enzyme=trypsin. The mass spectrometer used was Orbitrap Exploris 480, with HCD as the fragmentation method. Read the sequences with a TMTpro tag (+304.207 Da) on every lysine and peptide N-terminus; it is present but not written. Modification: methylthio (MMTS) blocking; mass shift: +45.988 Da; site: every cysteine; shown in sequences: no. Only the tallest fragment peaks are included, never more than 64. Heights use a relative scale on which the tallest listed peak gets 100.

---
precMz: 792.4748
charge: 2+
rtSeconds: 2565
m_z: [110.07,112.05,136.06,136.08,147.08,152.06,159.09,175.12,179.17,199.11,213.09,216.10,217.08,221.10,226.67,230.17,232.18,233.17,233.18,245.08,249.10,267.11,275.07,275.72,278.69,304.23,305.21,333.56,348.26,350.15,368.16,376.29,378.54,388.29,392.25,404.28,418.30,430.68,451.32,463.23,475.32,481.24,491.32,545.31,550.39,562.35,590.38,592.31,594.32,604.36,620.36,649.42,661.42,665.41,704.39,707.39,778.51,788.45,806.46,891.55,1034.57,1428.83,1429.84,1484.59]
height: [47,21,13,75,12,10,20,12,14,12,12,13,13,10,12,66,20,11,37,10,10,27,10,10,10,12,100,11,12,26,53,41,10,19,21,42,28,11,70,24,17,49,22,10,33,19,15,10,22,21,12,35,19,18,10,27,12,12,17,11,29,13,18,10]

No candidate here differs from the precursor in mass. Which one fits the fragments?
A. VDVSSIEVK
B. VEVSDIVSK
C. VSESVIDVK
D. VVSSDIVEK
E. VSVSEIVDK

Selected: C, VSESVIDVK. The b and y ion matches total 4 for A, 2 for B, 10 for C, 3 for D and 7 for E.

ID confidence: confident
Ion assignments: 305.21 tag ion | 451.32 y1 | 404.28 b1 | 376.29 a1 | 550.39 y2 | 1034.57 b7 | 707.39 b4 | 491.32 b2 | 665.41 y3 | 806.46 b5 | 778.51 y4 | 620.36 b3 | 788.45 b5-18